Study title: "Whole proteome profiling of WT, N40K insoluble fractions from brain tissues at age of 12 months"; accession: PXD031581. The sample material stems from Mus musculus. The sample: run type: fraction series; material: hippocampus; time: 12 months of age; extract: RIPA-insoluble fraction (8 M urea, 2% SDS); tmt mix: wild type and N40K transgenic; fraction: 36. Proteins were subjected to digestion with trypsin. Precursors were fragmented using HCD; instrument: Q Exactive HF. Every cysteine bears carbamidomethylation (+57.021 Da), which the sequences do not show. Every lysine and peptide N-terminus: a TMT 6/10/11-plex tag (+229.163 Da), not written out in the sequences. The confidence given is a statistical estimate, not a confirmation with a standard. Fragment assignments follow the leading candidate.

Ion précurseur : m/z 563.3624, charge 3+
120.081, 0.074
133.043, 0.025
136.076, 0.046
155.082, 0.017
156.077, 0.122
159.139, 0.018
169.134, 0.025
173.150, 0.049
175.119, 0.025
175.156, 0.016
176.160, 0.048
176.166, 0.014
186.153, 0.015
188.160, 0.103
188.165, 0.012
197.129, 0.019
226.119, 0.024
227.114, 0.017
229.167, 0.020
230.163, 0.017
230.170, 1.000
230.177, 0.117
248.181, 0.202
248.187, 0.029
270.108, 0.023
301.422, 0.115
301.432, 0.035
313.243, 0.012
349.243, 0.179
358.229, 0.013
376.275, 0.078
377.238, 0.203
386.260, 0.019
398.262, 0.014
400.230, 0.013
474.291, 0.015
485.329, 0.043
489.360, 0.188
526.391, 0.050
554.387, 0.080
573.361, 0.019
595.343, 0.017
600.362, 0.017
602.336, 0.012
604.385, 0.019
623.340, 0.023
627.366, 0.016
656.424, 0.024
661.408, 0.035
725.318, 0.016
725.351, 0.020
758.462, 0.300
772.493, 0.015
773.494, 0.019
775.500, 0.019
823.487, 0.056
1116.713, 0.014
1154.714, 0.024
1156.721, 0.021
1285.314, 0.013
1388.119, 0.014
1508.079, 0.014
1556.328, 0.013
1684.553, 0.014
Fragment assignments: 376.275 y1; 489.360 y2; 604.385 y3; 661.408 y4; 758.462 y5; 656.424 y8 2+; 377.238 b1; 474.291 b2; 573.361 b3; 600.362 b7 2+; 349.243 a1; 270.108 PGD internal; 554.387 PVK internal; 627.366 KPGD internal; 823.487 PVKPGD internal; 120.081 F immonium; 230.170 intact tag
Match: FPVKPGDLK
Est. probability: 99%
Other contenders: nothing close
Formula: C72[13C]12H137N14[15N]3O18
Precursor error: +0.7 ppm
Matched intensity: 60%
Bonds covered: 8 of 8
Source protein: Cullin-4A (Cul4a, Q3TCH7)
Location: 725-733
Organism: Mus musculus
Measured neutral mass: 1687.065 Da